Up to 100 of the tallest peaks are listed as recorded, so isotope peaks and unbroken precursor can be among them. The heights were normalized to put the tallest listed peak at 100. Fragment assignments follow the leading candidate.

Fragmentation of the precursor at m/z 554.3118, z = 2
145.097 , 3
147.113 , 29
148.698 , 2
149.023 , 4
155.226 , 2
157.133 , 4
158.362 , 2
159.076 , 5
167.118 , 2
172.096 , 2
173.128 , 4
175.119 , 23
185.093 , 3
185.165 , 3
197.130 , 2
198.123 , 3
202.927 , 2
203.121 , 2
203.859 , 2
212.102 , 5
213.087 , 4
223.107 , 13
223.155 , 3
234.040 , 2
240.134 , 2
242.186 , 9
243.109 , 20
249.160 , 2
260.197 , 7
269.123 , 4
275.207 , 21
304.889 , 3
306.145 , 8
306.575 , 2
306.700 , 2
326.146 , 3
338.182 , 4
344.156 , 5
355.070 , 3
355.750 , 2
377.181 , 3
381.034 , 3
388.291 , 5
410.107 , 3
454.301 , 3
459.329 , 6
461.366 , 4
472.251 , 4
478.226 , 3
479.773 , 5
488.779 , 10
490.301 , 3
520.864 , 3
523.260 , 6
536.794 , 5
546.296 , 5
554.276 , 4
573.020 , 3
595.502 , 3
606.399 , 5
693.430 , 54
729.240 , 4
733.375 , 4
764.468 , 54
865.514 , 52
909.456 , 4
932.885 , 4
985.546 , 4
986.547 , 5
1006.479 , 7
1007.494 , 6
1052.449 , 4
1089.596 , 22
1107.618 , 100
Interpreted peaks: y1 147.113, int(AS) 159.076, int(LK) 242.186, b3 243.109, y2 275.207, int(ASF) 306.145, b4-18 326.146, b4 344.156, int(ASFA) 377.181, y3 388.291, y4 459.329, b10-18^2+ 472.251, y9-17^2+ 488.779, y5 606.399, y6 693.430, y7 764.468, y8 865.514, prec 1107.618
Candidate: GGQTASFALKK (confidence 99%)
Mods: none | Formula: C49H82N14O15 | Bond coverage: 8 of 10 | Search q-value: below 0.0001 | Neutral mass: 1106.609 Da

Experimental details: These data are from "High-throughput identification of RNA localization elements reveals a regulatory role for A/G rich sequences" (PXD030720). The sample originates from Mus musculus. The proteins were cleaved with trypsin. Spectra were acquired on Q Exactive HF. Multiply charged fragments may be listed at their singly charged m/z, since the data were charge-deconvoluted.